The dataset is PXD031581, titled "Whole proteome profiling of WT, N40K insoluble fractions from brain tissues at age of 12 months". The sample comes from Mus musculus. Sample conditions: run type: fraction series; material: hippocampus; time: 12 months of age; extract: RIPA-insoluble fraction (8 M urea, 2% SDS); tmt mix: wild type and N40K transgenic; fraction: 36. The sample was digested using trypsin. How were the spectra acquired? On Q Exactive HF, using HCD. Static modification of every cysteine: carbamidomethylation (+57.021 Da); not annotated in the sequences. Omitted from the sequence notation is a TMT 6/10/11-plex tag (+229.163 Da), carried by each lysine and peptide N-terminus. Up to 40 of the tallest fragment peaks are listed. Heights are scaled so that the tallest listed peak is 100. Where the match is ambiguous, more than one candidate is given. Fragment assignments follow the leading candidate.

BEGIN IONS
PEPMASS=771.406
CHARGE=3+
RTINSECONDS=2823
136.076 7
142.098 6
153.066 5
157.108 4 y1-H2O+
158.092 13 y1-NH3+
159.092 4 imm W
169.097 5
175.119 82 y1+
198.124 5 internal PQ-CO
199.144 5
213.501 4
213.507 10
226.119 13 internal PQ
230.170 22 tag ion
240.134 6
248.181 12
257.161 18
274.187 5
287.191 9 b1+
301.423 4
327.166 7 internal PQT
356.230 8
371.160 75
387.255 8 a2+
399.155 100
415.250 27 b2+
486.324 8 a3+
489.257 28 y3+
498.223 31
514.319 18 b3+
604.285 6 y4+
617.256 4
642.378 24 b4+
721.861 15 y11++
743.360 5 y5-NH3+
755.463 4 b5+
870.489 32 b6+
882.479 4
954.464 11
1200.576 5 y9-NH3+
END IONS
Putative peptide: GQVQLDPQTLQDRDWQR [99%]
Mods: only the fixed ones
Chemical formula: C96[13C]4H159N30[15N]O32
Monoisotopic mass: 2311.1872 Da
Matched intensity: 52%
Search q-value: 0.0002
Taxon: Mus musculus
Precursor neutral mass: 2311.196 Da